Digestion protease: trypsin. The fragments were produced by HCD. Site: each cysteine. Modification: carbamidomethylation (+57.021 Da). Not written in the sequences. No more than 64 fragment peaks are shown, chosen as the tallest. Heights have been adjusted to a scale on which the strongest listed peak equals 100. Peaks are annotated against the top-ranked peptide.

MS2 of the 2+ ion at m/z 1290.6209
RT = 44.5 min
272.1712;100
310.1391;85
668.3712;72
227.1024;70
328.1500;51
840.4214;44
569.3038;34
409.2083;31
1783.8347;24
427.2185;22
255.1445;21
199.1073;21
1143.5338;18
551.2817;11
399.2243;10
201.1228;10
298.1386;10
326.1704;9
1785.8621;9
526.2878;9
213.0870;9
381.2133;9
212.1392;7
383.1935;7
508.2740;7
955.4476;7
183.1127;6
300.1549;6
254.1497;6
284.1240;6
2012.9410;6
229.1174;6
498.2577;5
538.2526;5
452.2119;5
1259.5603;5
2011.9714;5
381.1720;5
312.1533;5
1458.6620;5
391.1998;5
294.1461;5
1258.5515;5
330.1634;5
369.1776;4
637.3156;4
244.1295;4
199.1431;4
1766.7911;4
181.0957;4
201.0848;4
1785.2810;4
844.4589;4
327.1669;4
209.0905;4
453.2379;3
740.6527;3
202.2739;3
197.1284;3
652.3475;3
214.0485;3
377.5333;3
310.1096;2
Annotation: 272.1712: y2, 840.4214: y8, 955.4476: y9, 1143.5338: y11, 1258.5515: y12, 1458.6620: y14, 1783.8347: y17, 369.1776: b4, 569.3038: b6, 668.3712: b7, 2011.9714: b20, 255.1445: y2-NH3, 1766.7911: y17-NH3, 452.2119: b5-H2O, 551.2817: b6-H2O, 212.1392: a3, 183.1127: int. TV-H2O, 197.1284: int. VP, 199.1073: int. PE-CO, 199.1431: int. VV, 201.1228: int. TV, 209.0905: int. PE-H2O, 227.1024: int. PE, 229.1174: int. VE, 298.1386: int. APE, 310.1391: int. PET-H2O, 312.1533: int. DVP, 326.1704: int. VEP, 328.1500: int. PET, 330.1634: int. ETV, 383.1935: int. DVPA, 427.2185: int. PETV, 526.2878: int. PETVV, 1259.5603: y12 M+1
Peptide call: AAPETVVEPEVTVDSTN[Deamidated]GDVPAEPR
Chance of being right: 0.90
Mods: deamidation on N17
Precursor mass error: +1.3 ppm
Explained intensity: 80%